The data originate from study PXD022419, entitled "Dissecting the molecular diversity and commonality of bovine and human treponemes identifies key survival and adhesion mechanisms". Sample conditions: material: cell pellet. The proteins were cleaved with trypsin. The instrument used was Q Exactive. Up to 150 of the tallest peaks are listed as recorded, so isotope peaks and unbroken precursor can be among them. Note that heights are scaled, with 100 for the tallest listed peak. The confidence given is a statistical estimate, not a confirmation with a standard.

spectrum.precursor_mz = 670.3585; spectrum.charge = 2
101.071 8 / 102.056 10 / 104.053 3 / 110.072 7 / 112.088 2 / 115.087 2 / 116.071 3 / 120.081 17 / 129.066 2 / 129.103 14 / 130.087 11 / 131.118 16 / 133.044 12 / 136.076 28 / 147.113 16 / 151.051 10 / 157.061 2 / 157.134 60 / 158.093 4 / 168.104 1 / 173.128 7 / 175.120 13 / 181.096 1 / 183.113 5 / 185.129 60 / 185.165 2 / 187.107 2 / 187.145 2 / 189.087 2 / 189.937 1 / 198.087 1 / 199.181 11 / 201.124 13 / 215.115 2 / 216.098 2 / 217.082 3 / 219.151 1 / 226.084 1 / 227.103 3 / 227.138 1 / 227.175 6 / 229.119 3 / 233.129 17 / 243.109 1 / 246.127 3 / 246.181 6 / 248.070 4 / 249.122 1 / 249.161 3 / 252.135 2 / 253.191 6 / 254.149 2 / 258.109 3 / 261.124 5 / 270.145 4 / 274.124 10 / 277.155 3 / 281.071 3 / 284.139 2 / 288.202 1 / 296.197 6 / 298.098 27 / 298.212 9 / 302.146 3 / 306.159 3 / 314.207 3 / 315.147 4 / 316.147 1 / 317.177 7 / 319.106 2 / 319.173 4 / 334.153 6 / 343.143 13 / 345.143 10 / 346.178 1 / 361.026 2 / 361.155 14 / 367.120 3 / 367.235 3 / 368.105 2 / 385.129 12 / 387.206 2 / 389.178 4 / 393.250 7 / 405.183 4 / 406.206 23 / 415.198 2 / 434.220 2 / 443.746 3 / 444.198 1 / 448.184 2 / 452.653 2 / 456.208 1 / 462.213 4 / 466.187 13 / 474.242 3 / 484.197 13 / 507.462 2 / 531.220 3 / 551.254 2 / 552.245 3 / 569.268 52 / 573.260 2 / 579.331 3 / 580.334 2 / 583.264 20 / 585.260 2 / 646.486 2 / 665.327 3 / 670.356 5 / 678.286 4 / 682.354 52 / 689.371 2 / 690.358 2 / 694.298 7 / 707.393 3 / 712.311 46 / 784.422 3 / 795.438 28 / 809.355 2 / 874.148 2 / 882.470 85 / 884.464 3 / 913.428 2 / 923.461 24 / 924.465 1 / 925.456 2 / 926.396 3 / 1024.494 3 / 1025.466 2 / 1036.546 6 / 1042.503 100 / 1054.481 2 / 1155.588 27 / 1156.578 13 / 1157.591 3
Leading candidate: ALLC[Carbamidomethyl]SLLYSSGR 0.99
Formula: C58H98N16O18S
Calculated mass: 1338.6966 Da
Source protein: Tetratricopeptide repeat protein (HMPREF9195_01450, A0AA87TER6)
Order not fixed by the main ion series: A1-L2, S10-G11
Marked peaks: 112.088 imm. R-NH3 | 133.044 imm. C(cam) | 136.076 imm. Y | 157.134 a2 | 158.093 y1-NH3 | 173.128 SL-CO internal | 175.120 y1 | 183.113 SL-H2O internal | 185.129 b2 | 199.181 LL-CO internal | 201.124 SL internal | 215.115 y2-NH3 | 227.175 LL internal | 246.127 LC[Carbamidomethyl]-CO internal | 248.070 C[Carbamidomethyl]S internal | 249.161 LY-CO internal | 274.124 LC[Carbamidomethyl] internal | 277.155 LY internal | 296.197 SLL-H2O internal | 298.212 b3 | 302.146 y3-NH3 | 314.207 SLL internal | 319.173 y3 | 343.143 LC[Carbamidomethyl]S-H2O internal | 361.155 LC[Carbamidomethyl]S internal | 387.206 LLC[Carbamidomethyl] internal | 389.178 y4-NH3 | 406.206 y4 | 474.242 LLC[Carbamidomethyl]S internal | 551.254 y5-H2O | 552.245 y5-NH3 | 569.268 y5 | 665.327 y6-NH3 | 670.356 p^2+ | 682.354 y6 | 795.438 y7 | 882.470 y8 | 1024.494 y9-H2O | 1025.466 y9-NH3 | 1042.503 y9 | 1155.588 y10
Likely also present: C[Carbamidomethyl]HSVVEPYLSEQWFVK [z=3] - 147.113 y1 | 246.181 y2 | 298.098 b2 | 385.129 b3 | 393.250 y3 | 484.197 b4 | 579.331 y4 | 583.264 b5 | 707.393 y5 | 712.311 b6 | 923.461 y7 | 1036.546 y8